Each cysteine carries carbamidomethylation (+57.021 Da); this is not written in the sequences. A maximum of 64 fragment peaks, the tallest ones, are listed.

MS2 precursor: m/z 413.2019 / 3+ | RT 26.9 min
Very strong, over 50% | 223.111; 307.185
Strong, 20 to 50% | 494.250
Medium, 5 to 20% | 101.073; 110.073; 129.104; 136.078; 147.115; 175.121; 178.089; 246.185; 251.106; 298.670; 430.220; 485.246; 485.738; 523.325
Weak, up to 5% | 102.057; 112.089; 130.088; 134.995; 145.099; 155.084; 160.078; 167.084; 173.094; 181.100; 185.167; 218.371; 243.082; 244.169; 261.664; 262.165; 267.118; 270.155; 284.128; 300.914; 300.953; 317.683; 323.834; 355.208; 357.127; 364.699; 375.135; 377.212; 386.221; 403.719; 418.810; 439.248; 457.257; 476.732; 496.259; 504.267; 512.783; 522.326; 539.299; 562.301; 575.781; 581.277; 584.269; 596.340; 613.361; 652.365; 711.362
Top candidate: SYQMDPANRR
Match confidence: 0.99
Close rivals: none
PTMs: none
Molecular formula: C50H80N18O17S
Theoretical neutral mass: 1236.5670 Da
Mass error: +13.6 ppm
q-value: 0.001
Source protein: Delta-aminolevulinic acid dehydratase (hemB, A0A291KIZ4)
Order not shown by the fragments: P6-R9
Annotation: 101.07 is Q immonium | 112.09 is R-NH3 immonium | 136.08 is Y immonium | 175.12 is y1 | 223.11 is a2 | 251.11 is b2 | 284.13 is DPA internal | 298.67 is y5-NH3 2+ | 307.19 is y5 2+ | 364.70 is y6 2+ | 375.14 is QMD internal | 430.22 is y7 2+ | 439.25 is PANR internal | 485.25 is y8-H2O 2+ | 485.74 is y8-NH3 2+ | 494.25 is y8 2+ | 575.78 is y9 2+ | 596.34 is y5-NH3 | 613.36 is y5 | 711.36 is y6-NH3

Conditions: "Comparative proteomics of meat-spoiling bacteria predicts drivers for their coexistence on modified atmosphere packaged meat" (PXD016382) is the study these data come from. The digestion used trypsin. The instrument was Q Exactive HF-X, and the fragmentation method was HCD.